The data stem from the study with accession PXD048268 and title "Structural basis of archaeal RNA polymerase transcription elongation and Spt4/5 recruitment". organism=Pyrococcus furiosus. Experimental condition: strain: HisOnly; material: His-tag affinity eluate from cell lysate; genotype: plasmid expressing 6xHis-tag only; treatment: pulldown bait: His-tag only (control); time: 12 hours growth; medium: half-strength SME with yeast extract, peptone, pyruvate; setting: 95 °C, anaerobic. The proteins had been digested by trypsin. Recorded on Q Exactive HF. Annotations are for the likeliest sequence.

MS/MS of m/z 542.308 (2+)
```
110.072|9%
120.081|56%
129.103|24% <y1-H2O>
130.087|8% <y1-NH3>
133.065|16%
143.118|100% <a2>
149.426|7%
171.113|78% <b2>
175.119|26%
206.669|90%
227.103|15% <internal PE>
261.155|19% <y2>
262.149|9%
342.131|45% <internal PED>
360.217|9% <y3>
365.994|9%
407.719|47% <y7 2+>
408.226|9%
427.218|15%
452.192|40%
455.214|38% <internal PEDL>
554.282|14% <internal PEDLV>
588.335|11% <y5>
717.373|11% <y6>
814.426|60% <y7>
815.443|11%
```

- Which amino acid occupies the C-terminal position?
  Lysine (K).

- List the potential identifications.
  GIVPEDLVNK (0.99)